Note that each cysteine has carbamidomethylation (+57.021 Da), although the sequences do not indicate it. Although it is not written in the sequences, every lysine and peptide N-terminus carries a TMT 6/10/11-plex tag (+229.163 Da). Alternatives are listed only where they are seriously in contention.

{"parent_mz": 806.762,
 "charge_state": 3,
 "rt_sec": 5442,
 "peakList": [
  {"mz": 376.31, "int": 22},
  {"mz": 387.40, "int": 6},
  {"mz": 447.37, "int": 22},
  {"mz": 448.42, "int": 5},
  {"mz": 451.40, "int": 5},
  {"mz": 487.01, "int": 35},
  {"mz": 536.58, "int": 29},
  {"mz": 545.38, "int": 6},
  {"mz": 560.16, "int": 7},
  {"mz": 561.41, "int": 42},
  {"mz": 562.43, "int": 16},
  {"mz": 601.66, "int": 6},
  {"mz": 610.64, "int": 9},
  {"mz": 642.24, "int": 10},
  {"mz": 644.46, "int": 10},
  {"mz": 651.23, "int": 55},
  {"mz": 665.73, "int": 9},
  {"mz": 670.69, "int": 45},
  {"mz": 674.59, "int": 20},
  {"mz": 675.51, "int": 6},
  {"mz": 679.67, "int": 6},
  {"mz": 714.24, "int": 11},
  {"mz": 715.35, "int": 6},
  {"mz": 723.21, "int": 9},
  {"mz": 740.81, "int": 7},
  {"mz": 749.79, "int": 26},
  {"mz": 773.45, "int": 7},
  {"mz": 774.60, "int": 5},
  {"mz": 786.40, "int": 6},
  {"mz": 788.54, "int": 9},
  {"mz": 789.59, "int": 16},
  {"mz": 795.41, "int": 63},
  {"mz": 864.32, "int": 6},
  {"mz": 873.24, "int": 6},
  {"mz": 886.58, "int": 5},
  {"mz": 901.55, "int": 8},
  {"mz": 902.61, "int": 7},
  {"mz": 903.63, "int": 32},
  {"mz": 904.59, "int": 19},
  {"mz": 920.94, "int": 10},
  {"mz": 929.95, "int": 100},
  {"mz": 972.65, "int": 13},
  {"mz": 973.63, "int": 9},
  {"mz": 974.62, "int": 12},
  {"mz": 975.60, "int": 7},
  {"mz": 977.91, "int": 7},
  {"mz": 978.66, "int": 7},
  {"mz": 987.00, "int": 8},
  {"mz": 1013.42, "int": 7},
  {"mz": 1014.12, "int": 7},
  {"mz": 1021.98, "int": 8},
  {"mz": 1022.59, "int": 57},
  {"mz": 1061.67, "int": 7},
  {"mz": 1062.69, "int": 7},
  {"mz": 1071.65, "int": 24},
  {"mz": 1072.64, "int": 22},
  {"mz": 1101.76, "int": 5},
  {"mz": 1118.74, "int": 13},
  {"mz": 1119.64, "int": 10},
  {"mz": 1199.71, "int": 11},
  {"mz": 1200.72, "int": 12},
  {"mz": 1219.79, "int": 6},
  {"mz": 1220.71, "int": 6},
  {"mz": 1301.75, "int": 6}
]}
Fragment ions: {"376.31": "y1", "447.37": "y2", "561.41": "y3", "788.54": "y5", "903.63": "y6", "974.62": "y7", "1061.67": "y8", "1118.74": "y9", "560.16": "y9^2+", "1219.79": "y10", "610.64": "y10^2+", "545.38": "b3", "644.46": "b4", "773.45": "b5", "901.55": "b6", "972.65": "b7", "487.01": "b7^2+", "1071.65": "b8", "536.58": "b8^2+", "1199.71": "b9", "651.23": "b10^2+", "679.67": "b11^2+", "723.21": "b12^2+", "873.24": "b15^2+", "929.95": "b16^2+", "1021.98": "b18^2+", "886.58": "y6-NH3", "670.69": "b11-H2O^2+", "674.59": "y4 or y11^2+", "448.42": "y2 M+1", "562.43": "y3 M+1", "904.59": "y6 M+1", "973.63": "b7 M+1", "975.60": "y7 M+1", "1119.64": "y9 M+1"}
Top hit: SPMVEQAVQTGSADNLNAK (confidence 99%)
Mods: only the fixed ones; Chemical formula: C96[13C]8H174N26[15N]2O35S; Share of listed intensity explained: 64%; Cleavages seen: 16 of 18; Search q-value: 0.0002; Source protein: Protein LSM14 homolog B (LSM14B, Q9BX40); Residues: 154-172; Order not fixed by the main ion series: S1-M3

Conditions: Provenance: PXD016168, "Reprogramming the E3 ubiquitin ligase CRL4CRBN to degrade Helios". Species sampled: Homo sapiens. Sample details: run type: fraction series; strain: Jurkat; material: cells; health: T-cell acute lymphoblastic leukemia cell line; time: 4 hours; tmt channels: vehicle (DMSO) x3, ALV1 1 µM, ALV2 1 µM; fraction: 16. enzyme=trypsin. Which instrument and fragmentation? Orbitrap Fusion Lumos and CID. Low-resolution MS/MS; allow 0.5 m/z on fragment masses.